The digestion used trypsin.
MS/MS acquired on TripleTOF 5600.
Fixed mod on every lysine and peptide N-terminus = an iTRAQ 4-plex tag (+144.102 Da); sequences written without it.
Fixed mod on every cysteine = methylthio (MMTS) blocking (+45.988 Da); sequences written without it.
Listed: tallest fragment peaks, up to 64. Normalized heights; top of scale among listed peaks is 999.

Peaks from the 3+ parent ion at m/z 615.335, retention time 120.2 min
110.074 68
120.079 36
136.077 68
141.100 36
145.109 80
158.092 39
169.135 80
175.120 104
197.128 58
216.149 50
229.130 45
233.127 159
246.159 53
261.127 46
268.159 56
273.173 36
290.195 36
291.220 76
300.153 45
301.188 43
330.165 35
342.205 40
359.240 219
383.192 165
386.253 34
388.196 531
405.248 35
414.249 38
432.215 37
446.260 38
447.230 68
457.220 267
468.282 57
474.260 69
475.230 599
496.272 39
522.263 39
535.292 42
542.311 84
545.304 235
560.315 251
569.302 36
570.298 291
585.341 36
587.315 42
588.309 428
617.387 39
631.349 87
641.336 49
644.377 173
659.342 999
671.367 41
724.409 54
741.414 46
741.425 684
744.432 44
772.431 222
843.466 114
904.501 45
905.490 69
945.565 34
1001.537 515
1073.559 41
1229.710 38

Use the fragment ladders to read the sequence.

From precursor m/z 615.335 and charge 3+, the neutral mass comes to 1842.983 Da.

For the y series, read from the C-terminus and start from water plus a proton (19.018):
y1 175.120: +156.102 = R
y2 246.159: +71.039 = A
y3 359.240: +113.081 = L/I
y4 474.260: +115.020 = D
y5 545.304: +71.044 = A
y6 644.377: +99.073 = V
y7 741.425: +97.048 = P
y8 904.501: +163.076 = Y
y9 1001.537: +97.036 = P
MH+ minus the last y ion: 842.45 = residues not identified by this step

From the N-terminus, the b series, with one proton (1.007) as its origin:
b1 216.149: +215.142 = A with the terminal +144.10
b3 388.196: +172.047 = a gap that fits D + G (order open)
b4 475.230: +87.034 = S
b5 588.309: +113.079 = L/I
b6 659.342: +71.033 = A
b7 772.431: +113.089 = L/I
b8 843.466: +71.035 = A

Reading, N- to C-terminus: A[172.047 Da]SLALAPYPVADLAR (unresolved stretches are given as masses). Read L as L or I.

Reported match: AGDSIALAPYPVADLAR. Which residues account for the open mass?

172.047: GD, 172.048 by calculation
The peptide's calculated mass is 1842.996 Da.

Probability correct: 99%
Identified fragments: 659.34 = b6 | 741.43 = y7 | 475.23 = b4 | 388.20 = b3 | 1001.54 = y9 | 588.31 = b5 | 570.30 = b5-H2O | 457.22 = b4-H2O | 560.32 = a5 | 545.30 = y5 | 772.43 = b7 | 359.24 = y3 | 644.38 = y6 | 383.19 = PVAD internal | 843.47 = b8 | 175.12 = y1 | 631.35 = a6 | 169.14 = PV-CO internal | 145.11 = whole tag | 474.26 = y4 | 447.23 = a4 | 136.08 = imm(Y) | 197.13 = PV internal | 724.41 = y7-NH3 | 246.16 = y2 | 216.15 = b1 | 641.34 = b6-H2O | 229.13 = y2-NH3 | 300.15 = ADL internal | 904.50 = y8 | 744.43 = a7 | 158.09 = y1-NH3